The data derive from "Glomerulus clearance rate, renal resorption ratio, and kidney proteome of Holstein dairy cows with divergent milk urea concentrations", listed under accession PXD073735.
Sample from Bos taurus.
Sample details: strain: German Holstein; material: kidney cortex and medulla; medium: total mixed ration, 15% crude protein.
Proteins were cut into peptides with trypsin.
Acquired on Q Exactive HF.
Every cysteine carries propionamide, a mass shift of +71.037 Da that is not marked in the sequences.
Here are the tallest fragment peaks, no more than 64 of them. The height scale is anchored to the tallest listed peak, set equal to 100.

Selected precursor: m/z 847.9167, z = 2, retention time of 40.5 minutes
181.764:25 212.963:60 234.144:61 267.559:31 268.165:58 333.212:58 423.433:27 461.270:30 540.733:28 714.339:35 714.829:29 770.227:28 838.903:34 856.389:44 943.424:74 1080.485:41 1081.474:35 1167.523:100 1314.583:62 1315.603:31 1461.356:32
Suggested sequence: APVIFSHSSAYSVCR
Certainty: strong, 90%
Not ruled out: none
Precursor mass error: -3.4 ppm
Explained intensity: 49%
Bonds covered: 6 of 14
Measured neutral mass: 1693.819 Da
Stretches of unproven order: A1-V3, S9-R15
Matched peaks: 268.165 (b3) | 714.339 (y12++) | 838.903 (prec-H2O++) | 856.389 (y7) | 943.424 (y8) | 1080.485 (y9) | 1167.523 (y10) | 1314.583 (y11)